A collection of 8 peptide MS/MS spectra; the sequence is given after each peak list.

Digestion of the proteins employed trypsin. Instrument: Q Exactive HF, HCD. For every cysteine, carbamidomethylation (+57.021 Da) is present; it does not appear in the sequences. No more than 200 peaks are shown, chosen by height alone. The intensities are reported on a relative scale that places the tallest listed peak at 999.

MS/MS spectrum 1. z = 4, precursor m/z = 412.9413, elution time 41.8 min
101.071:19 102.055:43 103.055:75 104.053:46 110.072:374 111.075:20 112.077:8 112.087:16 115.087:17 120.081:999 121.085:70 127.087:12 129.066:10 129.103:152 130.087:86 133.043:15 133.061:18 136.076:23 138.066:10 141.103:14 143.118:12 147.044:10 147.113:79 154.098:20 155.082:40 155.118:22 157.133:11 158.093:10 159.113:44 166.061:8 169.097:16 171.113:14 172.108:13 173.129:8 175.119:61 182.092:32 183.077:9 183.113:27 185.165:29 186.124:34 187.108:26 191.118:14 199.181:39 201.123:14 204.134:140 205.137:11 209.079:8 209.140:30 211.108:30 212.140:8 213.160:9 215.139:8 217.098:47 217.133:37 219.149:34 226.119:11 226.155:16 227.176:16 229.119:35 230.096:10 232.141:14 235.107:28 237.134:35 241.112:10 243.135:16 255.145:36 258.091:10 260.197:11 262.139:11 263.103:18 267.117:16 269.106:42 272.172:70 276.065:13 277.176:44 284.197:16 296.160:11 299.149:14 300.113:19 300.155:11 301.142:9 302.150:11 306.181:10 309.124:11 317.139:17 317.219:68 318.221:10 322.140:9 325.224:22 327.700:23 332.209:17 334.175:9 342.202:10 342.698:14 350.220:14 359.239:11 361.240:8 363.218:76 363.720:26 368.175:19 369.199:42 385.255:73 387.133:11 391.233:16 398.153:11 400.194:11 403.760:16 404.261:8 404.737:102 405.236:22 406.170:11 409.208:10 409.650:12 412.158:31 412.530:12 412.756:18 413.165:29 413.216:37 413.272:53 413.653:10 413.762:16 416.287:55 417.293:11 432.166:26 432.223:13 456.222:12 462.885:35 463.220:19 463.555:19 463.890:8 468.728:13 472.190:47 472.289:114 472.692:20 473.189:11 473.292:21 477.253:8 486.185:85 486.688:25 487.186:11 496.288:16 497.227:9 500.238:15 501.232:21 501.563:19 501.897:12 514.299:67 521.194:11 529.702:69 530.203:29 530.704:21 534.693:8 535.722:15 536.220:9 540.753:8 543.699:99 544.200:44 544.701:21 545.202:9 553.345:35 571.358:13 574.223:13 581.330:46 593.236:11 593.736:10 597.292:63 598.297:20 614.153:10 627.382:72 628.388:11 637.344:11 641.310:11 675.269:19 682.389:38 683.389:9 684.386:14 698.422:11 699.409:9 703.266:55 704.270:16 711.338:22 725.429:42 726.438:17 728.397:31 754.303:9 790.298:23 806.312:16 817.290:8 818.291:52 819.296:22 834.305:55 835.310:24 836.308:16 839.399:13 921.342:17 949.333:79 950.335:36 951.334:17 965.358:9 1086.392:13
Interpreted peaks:
  147.11 y1 +K
  204.13 y2 +G
  317.22 y3 +I
  159.11 y3++
  416.29 y4 +V
  553.35 y5 +H
  277.18 y5++
  684.39 y6 +M
  342.70 y6++
  462.89 y11+++
  501.23 y12+++ +D
  263.10 b2 +FD
  965.36 b7
  129.10 y1-H2O
  130.09 y1-NH3
  186.12 y2-H2O
  187.11 y2-NH3
  235.11 a2
  143.12 int(IG-CO)
  171.11 int(IG)
  185.17 int(VI-CO)
  209.14 int(HV-CO)
  213.16 int(VI)
  230.10 int(PC-CO)
  237.13 int(HV)
  241.11 int(MH-CO)
  258.09 int(PC)
  269.11 int(MH)
  276.07 int(DC)
  317.14 int(CR)
  350.22 int(HVI)
  368.18 int(MHV)
  387.13 int(PCE)
  398.15 int(EMH)
  432.17 int(DCR)
  574.22 int(CRPC)
  754.30 int(PCEMHV)
  102.06 immonium E
  104.05 immonium M
  110.07 immonium H
  112.09 immonium R-NH3
  120.08 immonium F
  133.04 immonium C(cam)
  111.08 immonium H M+1
  121.09 immonium F M+1
  205.14 y2 M+1
  318.22 y3 M+1
  417.29 y4 M+1
  463.22 y11+++ M+1
  463.56 y11+++ M+2
  463.89 y11+++ M+3
  501.56 y12+++ M+1
  501.90 y12+++ M+2
Top candidate: FDCRPCEMHVIGK, very high
Error: +2.5 ppm
Neutral mass: 1647.736 Da

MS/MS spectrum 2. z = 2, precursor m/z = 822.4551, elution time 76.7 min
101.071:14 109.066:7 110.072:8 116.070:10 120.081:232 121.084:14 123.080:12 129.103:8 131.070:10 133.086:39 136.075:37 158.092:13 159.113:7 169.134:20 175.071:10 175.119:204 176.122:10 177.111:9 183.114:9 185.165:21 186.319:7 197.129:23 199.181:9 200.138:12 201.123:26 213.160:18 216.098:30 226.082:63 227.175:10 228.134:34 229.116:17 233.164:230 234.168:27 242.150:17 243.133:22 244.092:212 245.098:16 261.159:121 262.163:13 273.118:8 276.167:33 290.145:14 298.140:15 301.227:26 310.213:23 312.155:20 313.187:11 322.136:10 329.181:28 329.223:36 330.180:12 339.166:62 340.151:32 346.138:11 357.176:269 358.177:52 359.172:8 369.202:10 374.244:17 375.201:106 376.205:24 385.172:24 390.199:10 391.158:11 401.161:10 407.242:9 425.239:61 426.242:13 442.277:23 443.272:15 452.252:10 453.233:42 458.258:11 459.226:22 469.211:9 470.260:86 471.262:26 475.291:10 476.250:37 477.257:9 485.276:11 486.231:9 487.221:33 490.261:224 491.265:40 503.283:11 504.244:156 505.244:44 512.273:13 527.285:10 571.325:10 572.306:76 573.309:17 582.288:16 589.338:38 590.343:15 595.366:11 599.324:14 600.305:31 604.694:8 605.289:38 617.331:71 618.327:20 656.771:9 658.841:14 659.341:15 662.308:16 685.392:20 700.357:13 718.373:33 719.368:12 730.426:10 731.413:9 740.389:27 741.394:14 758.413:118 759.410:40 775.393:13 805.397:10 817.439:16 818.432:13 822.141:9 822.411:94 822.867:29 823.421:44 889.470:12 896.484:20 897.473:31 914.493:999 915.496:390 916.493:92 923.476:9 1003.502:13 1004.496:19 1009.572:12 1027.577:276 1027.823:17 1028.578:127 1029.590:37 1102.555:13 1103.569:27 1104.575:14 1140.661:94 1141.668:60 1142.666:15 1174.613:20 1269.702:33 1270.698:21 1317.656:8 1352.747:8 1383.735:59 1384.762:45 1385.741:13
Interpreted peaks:
  175.12 y1 +R
  290.15 y2 +D
  490.26 y4 +SL
  605.29 y5 +D
  718.37 y6 +I
  817.44 y7 +V
  914.49 y8 +P
  1027.58 y9 +L
  1140.66 y10 +L
  1269.70 y11 +E
  1383.74 y12 +N
  261.16 b2 +FI
  375.20 b3 +N
  504.24 b4 +E
  617.33 b5 +L
  158.09 y1-NH3
  273.12 y2-NH3
  700.36 y6-H2O
  896.48 y8-H2O
  897.47 y8-NH3
  1009.57 y9-H2O
  486.23 b4-H2O
  487.22 b4-NH3
  600.31 b5-NH3
  233.16 a2
  476.25 a4
  169.13 int(PV-CO)
  183.11 int(SL-H2O)
  185.17 int(VI-CO)
  197.13 int(PV)
  199.18 int(LL-CO)
  200.14 int(IN-CO)
  201.12 int(SL)
  213.16 int(VI)
  216.10 int(NE-CO)
  226.08 int(NE-H2O)
  227.18 int(LL)
  228.13 int(IN)
  229.12 int(ID)
  243.13 int(EL)
  244.09 int(NE)
  310.21 int(LPV)
  339.17 int(INE-H2O)
  357.18 int(INE)
  425.24 int(PVID)
  470.26 int(INEL)
  512.27 int(PVIDS)
  120.08 immonium F
  121.08 immonium F M+1
  176.12 y1 M+1
  234.17 a2 M+1
  245.10 int(NE) M+1
  262.16 b2 M+1
  358.18 int(INE) M+1
  376.21 b3 M+1
  426.24 int(PVID) M+1
  471.26 int(INEL) M+1
  477.26 a4 M+1
  491.27 y4 M+1
  505.24 b4 M+1
  915.50 y8 M+1
  916.49 y8 M+2
  1028.58 y9 M+1
  1029.59 y9 M+2
  1141.67 y10 M+1
  1142.67 y10 M+2
  1270.70 y11 M+1
Top candidate: FINELLPVIDSLDR, very high
Error: +1.6 ppm
Neutral mass: 1642.896 Da

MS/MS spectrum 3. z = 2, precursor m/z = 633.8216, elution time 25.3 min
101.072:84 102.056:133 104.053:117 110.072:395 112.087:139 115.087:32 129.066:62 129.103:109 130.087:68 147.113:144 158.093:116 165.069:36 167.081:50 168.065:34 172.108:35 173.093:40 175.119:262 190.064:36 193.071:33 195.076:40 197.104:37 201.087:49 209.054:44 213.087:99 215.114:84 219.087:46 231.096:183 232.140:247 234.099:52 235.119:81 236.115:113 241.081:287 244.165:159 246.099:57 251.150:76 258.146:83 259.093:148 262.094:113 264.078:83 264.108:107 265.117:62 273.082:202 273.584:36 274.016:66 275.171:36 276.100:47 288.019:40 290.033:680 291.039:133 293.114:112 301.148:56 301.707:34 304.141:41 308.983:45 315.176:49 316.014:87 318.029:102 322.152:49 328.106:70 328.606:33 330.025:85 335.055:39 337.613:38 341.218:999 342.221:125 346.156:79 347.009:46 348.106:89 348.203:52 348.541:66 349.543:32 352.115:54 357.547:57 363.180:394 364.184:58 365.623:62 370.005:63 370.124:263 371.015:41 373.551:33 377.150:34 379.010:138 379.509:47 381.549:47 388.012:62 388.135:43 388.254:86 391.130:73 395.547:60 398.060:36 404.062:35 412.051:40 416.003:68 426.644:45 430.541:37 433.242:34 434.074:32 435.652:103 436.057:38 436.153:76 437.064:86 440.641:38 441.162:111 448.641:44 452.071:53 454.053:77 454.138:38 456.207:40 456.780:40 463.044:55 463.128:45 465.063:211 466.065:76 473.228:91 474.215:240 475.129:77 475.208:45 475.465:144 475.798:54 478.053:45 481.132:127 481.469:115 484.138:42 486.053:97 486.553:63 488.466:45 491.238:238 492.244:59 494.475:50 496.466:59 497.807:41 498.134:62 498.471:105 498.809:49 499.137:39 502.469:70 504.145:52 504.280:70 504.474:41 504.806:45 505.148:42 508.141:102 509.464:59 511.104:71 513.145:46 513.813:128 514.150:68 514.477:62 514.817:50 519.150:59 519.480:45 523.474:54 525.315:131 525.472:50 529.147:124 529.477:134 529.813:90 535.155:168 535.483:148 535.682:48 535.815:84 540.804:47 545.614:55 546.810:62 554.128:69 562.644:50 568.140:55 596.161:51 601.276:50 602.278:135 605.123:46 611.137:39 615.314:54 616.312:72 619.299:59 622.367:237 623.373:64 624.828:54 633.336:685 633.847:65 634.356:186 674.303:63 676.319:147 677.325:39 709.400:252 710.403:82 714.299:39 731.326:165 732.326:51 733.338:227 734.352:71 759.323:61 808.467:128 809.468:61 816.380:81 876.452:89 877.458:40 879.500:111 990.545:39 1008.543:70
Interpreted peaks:
  147.11 y1 +K
  275.17 y2 +Q
  388.25 y3 +L
  525.32 y4 +H
  622.37 y5 +P
  709.40 y6 +S
  808.47 y7 +V
  879.50 y8 +A
  1008.54 y9 +E
  259.09 b2 +EE
  388.14 b3 +E
  129.10 y1-H2O
  130.09 y1-NH3
  258.15 y2-NH3
  990.55 y9-H2O
  241.08 b2-H2O
  370.12 b3-H2O
  441.16 b4-H2O
  102.06 a1
  231.10 a2
  304.14 int(SPH-H2O)
  322.15 int(SPH)
  348.20 int(PHL)
  101.07 immonium Q
  110.07 immonium H
  623.37 y5 M+1
  710.40 y6 M+1
  809.47 y7 M+1
Top candidate: EEEAVSPHLQK, very high
Error: +2.7 ppm
Neutral mass: 1265.629 Da

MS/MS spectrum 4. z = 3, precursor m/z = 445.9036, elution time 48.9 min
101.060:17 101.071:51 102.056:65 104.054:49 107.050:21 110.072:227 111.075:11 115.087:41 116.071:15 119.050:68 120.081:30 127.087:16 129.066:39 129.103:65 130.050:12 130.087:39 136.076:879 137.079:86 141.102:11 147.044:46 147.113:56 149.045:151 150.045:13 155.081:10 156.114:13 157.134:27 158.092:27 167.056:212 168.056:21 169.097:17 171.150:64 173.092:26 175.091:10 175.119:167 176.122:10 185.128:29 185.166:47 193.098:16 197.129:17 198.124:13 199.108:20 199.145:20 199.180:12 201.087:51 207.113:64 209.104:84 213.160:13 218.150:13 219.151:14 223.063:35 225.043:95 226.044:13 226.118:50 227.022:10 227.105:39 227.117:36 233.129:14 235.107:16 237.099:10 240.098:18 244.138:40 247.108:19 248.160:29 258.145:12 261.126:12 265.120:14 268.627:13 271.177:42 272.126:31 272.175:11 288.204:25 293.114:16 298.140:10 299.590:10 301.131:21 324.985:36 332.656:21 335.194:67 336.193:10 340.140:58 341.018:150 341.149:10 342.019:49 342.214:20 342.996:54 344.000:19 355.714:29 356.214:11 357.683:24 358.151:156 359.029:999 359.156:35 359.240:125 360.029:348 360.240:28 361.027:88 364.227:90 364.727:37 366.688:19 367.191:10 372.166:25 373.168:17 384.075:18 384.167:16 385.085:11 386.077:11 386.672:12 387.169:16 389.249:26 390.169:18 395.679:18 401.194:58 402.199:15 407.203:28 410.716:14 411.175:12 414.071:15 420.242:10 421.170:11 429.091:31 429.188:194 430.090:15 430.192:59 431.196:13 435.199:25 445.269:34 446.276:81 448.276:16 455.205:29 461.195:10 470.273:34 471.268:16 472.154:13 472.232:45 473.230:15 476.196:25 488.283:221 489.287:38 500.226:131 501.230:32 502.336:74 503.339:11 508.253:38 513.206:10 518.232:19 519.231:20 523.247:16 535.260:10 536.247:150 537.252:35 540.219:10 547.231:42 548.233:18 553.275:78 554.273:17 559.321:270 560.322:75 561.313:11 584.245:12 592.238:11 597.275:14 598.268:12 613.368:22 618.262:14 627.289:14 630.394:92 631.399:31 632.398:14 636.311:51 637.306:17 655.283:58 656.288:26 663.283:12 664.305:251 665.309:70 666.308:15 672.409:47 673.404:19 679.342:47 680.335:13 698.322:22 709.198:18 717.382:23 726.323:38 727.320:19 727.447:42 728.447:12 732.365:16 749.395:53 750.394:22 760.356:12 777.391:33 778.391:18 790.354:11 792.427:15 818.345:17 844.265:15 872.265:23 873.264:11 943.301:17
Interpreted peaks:
  175.12 y1 +R
  288.20 y2 +I
  359.24 y3 +A
  488.28 y4 +E
  559.32 y5 +A
  672.41 y6 +L
  244.14 b2 +SR
  407.20 b3 +Y
  536.25 b4 +E
  268.63 b4++
  664.31 b5 +Q
  332.66 b5++
  777.39 b6 +L
  158.09 y1-NH3
  271.18 y2-NH3
  342.21 y3-NH3
  470.27 y4-H2O
  227.12 b2-NH3
  518.23 b4-H2O
  760.36 b6-NH3
  508.25 a4
  636.31 a5
  749.40 a6
  272.13 int(AEA)
  421.17 int(YEQ)
  101.07 immonium Q
  102.06 immonium E
  136.08 immonium Y
  137.08 immonium Y M+1
  176.12 y1 M+1
  360.24 y3 M+1
  489.29 y4 M+1
  537.25 b4 M+1
  560.32 y5 M+1
  665.31 b5 M+1
  666.31 b5 M+2
  750.39 a6 M+1
  778.39 b6 M+1
Top candidate: SRYEQLAEAIR, very high
Error: -4.0 ppm
Neutral mass: 1334.689 Da

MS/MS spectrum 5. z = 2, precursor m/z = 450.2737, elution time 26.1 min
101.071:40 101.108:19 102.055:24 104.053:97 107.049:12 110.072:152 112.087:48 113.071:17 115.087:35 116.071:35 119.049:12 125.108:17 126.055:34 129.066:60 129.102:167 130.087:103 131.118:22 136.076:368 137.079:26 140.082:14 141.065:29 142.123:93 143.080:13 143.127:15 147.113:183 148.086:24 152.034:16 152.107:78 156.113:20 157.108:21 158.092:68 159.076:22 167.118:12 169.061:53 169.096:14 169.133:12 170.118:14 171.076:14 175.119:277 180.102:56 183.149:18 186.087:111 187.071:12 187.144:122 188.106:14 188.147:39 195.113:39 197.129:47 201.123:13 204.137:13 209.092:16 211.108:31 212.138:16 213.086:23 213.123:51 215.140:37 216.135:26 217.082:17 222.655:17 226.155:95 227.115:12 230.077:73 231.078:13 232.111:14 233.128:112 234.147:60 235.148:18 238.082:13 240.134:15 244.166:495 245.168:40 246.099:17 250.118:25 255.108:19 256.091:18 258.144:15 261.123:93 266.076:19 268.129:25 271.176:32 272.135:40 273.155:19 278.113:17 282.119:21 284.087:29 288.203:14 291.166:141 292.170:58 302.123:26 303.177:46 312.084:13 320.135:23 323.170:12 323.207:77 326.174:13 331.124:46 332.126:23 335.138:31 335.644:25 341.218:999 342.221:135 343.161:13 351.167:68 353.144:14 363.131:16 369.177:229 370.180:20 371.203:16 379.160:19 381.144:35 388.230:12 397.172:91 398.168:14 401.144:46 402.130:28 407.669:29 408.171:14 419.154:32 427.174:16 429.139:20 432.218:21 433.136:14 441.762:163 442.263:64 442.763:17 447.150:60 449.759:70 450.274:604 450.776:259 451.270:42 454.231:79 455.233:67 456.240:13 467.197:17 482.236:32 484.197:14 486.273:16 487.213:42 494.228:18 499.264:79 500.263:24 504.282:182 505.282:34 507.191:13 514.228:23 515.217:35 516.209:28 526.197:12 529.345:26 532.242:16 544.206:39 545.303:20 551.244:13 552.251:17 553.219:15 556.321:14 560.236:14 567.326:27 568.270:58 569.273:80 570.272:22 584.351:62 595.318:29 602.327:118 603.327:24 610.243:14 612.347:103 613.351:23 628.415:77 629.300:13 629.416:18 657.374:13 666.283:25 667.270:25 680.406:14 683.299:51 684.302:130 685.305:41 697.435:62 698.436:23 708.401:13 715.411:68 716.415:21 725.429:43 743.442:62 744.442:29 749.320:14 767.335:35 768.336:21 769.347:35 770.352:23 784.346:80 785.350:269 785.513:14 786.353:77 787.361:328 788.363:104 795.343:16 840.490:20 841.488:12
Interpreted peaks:
  175.12 y1 +R
  288.20 y2 +L
  529.35 y4 +QL
  628.42 y5 +V
  743.44 y6 +D
  272.14 b2 +RD
  371.20 b3 +V
  499.26 b4 +Q
  612.35 b5 +L
  725.43 b6 +L
  157.11 y1-H2O
  158.09 y1-NH3
  271.18 y2-NH3
  255.11 b2-NH3
  482.24 b4-NH3
  595.32 b5-NH3
  708.40 b6-NH3
  584.35 a5
  697.44 a6
  441.76 precursor-NH3++
  450.27 precursor++
  101.07 immonium Q
  112.09 immonium R-NH3
  442.26 precursor-NH3++ M+1
  442.76 precursor-NH3++ M+2
  450.78 precursor++ M+1
  500.26 b4 M+1
  613.35 b5 M+1
  629.42 y5 M+1
  698.44 a6 M+1
  744.44 y6 M+1
Top candidate: RDVQLLR, high
Error: -2.2 ppm
Neutral mass: 898.533 Da

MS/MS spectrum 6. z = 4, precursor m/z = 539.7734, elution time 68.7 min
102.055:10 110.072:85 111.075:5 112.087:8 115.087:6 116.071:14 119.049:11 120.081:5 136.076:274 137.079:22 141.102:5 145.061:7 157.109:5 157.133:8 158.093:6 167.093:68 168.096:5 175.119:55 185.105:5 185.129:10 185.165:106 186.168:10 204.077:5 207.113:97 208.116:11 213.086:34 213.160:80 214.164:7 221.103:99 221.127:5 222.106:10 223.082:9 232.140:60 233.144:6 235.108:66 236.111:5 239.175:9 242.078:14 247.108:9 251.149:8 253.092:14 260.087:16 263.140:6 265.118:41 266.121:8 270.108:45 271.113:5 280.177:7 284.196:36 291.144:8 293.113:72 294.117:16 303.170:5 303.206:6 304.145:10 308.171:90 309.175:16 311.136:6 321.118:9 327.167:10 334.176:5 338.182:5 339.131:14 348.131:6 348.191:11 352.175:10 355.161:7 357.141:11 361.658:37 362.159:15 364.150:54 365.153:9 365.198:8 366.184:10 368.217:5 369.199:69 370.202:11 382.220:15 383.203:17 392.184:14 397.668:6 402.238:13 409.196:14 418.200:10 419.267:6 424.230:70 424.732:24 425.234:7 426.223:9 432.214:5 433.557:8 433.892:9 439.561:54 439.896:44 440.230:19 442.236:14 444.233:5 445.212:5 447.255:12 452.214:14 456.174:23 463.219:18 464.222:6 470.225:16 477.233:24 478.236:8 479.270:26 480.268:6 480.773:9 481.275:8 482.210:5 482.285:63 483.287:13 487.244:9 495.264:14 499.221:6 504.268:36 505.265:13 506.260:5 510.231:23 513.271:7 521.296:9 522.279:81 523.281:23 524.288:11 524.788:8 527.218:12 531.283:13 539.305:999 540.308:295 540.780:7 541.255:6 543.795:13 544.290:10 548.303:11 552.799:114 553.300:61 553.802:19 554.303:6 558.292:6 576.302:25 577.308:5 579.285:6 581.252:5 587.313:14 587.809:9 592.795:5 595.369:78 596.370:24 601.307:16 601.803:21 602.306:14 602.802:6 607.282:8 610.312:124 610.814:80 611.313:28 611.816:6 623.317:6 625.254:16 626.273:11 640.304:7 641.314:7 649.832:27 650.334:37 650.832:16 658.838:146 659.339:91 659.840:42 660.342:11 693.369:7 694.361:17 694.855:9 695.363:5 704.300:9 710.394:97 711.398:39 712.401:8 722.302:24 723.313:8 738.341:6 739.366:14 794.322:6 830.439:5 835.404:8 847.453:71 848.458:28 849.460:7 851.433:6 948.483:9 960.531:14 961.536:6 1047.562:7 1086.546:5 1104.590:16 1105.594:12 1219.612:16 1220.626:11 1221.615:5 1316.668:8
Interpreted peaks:
  175.12 y1 +R
  232.14 y2 +G
  369.20 y3 +H
  185.11 y3++
  482.29 y4 +L
  595.37 y5 +I
  710.39 y6 +D
  847.45 y7 +H
  424.23 y7++
  960.53 y8 +L
  480.77 y8++
  1047.56 y9 +S
  1104.59 y10 +G
  552.80 y10++
  157.11 y1-H2O
  158.09 y1-NH3
  352.18 y3-NH3
  693.37 y6-NH3
  543.80 y10-H2O++
  544.29 y10-NH3++
  601.31 y11-NH3++
  308.17 int(LHG)
  338.18 int(SLH)
  102.06 immonium E
  110.07 immonium H
  112.09 immonium R-NH3
  120.08 immonium F
  136.08 immonium Y
  111.08 immonium H M+1
  137.08 immonium Y M+1
  233.14 y2 M+1
  309.18 int(LHG) M+1
  370.20 y3 M+1
  424.73 y7++ M+1
  425.23 y7++ M+2
  481.28 y8++ M+1
  483.29 y4 M+1
  553.30 y10++ M+1
  553.80 y10++ M+2
  554.30 y10++ M+3
  596.37 y5 M+1
  601.80 y11-NH3++ M+1
  602.31 y11-NH3++ M+2
  711.40 y6 M+1
  712.40 y6 M+2
  848.46 y7 M+1
  849.46 y7 M+2
  961.54 y8 M+1
  1105.59 y10 M+1
Top candidate: ILSYEFANNGSLHDILHGR, high
Error: -7.7 ppm
Neutral mass: 2155.064 Da

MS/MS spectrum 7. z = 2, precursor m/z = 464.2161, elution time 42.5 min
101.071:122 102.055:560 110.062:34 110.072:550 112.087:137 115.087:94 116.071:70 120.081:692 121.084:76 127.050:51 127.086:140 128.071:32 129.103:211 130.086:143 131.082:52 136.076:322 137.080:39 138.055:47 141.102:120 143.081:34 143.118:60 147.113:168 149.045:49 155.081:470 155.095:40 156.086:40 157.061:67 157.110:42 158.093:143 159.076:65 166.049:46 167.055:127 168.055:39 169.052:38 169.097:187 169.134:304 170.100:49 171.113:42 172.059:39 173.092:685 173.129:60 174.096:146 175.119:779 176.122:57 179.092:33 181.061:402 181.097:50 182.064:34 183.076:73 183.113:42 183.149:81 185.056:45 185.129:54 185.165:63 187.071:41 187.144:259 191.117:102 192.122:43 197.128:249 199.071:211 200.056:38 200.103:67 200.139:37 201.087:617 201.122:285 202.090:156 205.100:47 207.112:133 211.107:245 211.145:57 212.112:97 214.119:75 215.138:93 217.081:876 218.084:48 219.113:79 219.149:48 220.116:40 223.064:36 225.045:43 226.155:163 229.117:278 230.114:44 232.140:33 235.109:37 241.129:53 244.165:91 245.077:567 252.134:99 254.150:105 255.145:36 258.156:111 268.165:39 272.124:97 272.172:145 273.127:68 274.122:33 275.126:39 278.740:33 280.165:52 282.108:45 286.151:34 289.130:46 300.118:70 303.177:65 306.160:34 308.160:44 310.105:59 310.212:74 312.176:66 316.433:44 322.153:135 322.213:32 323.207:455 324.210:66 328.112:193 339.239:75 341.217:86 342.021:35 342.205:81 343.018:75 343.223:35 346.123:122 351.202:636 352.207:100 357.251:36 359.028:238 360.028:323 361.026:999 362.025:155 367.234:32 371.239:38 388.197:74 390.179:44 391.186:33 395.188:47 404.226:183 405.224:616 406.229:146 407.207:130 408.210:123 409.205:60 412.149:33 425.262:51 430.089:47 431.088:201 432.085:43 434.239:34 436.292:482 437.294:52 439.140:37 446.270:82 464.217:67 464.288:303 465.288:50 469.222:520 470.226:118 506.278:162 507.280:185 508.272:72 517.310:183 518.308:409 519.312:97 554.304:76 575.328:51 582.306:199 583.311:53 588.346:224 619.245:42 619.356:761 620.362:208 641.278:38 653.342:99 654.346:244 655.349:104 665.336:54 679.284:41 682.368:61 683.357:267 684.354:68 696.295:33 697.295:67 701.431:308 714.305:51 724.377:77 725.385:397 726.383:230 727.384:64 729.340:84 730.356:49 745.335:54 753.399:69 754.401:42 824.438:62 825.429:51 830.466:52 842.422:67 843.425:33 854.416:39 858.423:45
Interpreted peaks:
  175.12 y1 +R
  322.15 y2 +M(ox)
  469.22 y3 +F
  582.31 y4 +L
  683.36 y5 +T
  245.08 b2 +DE
  346.12 b3 +T
  157.11 y1-H2O
  158.09 y1-NH3
  258.16 y2-CH4SO
  405.22 y3-CH4SO
  518.31 y4-CH4SO
  619.36 y5-CH4SO
  328.11 b3-H2O
  217.08 a2
  464.22 precursor++
  102.06 immonium E
  112.09 immonium R-NH3
  120.08 immonium F
  121.08 immonium F M+1
  176.12 y1 M+1
  218.08 a2 M+1
  406.23 y3-CH4SO M+1
  470.23 y3 M+1
  519.31 y4-CH4SO M+1
  583.31 y4 M+1
  620.36 y5-CH4SO M+1
  684.35 y5 M+1
Top candidate: DETLFM(ox)R, very high
Error: +0.9 ppm
Neutral mass: 926.418 Da

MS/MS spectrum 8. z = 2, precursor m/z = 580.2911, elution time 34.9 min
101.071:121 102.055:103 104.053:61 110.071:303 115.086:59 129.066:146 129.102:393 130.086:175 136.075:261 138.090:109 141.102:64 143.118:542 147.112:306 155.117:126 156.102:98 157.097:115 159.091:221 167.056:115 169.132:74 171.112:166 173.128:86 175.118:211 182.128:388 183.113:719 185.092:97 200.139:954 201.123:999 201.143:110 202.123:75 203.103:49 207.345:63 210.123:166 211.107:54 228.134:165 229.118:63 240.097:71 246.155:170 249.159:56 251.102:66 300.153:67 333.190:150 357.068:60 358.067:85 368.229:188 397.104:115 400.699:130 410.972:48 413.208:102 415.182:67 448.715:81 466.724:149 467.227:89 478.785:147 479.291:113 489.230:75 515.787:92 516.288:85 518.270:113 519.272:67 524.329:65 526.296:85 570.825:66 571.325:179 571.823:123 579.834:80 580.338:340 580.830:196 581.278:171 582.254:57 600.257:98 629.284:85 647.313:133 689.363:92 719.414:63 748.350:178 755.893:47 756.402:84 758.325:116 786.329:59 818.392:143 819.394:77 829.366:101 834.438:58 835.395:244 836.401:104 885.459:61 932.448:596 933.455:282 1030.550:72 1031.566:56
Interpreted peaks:
  147.11 y1 +K
  333.19 y2 +W
  518.27 y4 +GQ
  647.31 y5 +E
  748.35 y6 +T
  835.40 y7 +S
  932.45 y8 +P
  466.72 y8++
  228.13 b2 +QV
  129.10 y1-H2O
  130.09 y1-NH3
  210.12 b2-H2O
  211.11 b2-NH3
  101.07 a1
  200.14 a2
  415.18 int(PSTE)
  600.26 int(PSTEGQ)
  102.06 immonium E
  159.09 immonium W
  201.14 a2 M+1
  467.23 y8++ M+1
  519.27 y4 M+1
  836.40 y7 M+1
  933.46 y8 M+1
Top candidate: QVPSTEGQWK, very high
Error: +0.6 ppm
Neutral mass: 1158.568 Da